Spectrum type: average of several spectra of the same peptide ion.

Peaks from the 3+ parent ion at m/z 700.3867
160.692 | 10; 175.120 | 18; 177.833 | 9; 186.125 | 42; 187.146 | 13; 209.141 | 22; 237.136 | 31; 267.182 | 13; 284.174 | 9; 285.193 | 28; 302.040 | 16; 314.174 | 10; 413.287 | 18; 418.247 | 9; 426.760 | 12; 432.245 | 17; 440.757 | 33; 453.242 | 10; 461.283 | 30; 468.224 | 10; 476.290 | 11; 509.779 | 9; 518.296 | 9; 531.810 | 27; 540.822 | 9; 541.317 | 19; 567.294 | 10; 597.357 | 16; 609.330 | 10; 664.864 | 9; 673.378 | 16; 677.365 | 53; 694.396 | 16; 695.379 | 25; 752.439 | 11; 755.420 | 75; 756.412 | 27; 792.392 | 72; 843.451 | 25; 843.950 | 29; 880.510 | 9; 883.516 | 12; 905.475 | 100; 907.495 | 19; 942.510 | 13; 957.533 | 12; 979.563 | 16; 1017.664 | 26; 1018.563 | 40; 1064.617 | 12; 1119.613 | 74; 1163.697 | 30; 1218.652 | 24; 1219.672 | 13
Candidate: GKVKPN(+0.98)QQVTIIDSEGKTR (99%)
PTMs: deamidation on N6
Formula: C89H155N27O31
Calculated monoisotopic mass: 2098.1382 Da
Intensity explained: 55%
Species: Escherichia coli
Residues whose order the peaks leave open: G1-K2, P5-V9, G16-T18
Ion assignments:
175.12,y1
461.28,y4
677.37,y6
792.39,y7
905.48,y8
453.24,y8^2
1018.56,y9
509.78,y9^2
1119.61,y10
843.95,y15^2
957.53,y17^2
186.13,b2
285.19,b3
413.29,b4
541.32,b10^2
755.42,b14^2
664.86,y12-H2O^2
267.18,b3-H2O
432.25,b8-H2O^2
694.40,prec-H2O^3

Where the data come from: Biological source: Escherichia coli. Fragmentation type: HCD.